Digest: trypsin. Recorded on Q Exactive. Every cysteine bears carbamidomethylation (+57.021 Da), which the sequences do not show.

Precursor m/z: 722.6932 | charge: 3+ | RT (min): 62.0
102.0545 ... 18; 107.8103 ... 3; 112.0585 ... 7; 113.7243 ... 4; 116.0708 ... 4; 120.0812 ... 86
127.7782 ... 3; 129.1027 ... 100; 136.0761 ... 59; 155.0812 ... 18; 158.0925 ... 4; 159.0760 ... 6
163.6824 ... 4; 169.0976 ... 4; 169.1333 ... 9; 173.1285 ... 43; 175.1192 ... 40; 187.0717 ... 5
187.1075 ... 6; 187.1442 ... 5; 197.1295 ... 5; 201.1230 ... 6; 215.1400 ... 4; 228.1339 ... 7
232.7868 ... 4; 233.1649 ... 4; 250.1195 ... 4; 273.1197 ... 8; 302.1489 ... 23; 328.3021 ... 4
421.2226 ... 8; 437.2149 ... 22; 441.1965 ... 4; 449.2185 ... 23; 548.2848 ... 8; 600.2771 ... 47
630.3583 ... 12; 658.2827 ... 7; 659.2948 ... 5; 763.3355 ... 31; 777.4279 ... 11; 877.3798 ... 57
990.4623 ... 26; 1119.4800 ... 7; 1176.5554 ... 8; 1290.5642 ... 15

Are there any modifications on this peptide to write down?
No, none.

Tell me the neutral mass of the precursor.
(m/z − 1.00728) × 3 = 2165.058 Da.

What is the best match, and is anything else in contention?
{"SLKPGFFVNGELNYYFDR": 0.99}

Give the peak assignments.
{"175.12": "y1", "437.21": "y3", "600.28": "y4", "763.34": "y5", "877.38": "y6", "990.46": "y7", "1290.56": "y10", "201.12": "b2", "630.36": "b6", "777.43": "b7", "158.09": "y1-NH3", "273.12": "y2-NH3", "173.13": "a2", "155.08": "internal PG", "159.08": "internal GE-CO", "187.07": "internal GE", "228.13": "internal LN", "302.15": "internal PGF", "449.22": "internal PGFF", "548.28": "internal PGFFV", "102.05": "imm E", "120.08": "imm F", "136.08": "imm Y"}

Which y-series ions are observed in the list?
y1, y3, y4, y5, y6, y7 and y10.

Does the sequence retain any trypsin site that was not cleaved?
No, none.